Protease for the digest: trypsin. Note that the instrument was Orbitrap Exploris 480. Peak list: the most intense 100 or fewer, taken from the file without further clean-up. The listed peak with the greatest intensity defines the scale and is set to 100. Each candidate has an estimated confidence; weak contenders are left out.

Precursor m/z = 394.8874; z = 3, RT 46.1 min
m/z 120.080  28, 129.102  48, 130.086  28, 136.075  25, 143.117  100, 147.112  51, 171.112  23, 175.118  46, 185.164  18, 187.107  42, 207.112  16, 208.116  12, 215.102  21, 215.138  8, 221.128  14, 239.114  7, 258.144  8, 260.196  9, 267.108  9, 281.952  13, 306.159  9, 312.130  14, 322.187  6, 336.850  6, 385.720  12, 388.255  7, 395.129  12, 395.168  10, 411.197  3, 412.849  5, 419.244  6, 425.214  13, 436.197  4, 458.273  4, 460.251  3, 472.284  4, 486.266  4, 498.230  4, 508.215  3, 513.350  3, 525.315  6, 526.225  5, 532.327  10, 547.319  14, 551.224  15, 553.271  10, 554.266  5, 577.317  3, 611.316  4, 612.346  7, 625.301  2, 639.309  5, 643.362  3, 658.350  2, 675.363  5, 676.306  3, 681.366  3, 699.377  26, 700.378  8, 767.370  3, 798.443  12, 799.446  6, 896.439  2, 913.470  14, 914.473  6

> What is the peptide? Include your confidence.
AVVDVSSHLQK (99%)

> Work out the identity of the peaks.
143.117	a2
147.112	y1
129.102	y1-H2O
130.086	y1-NH3
699.377	y6
171.112	b2
913.470	y8
312.130	int. SSH
425.214	int. SSHL
798.443	y7
258.144	y2-NH3
700.378	y6 13C
388.255	y3
612.346	y5
914.473	y8 13C
525.315	y4
799.446	y7 13C
411.197	int. VSSH
681.366	y6-H2O
896.439	y8-NH3

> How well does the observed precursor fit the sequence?
From the calculated m/z, 394.8874, an error of -0.1 ppm follows.

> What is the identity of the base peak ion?
The ion observed at m/z 143.117 is a2. It represents the first 2 residues (AV), charge 1+, minus CO.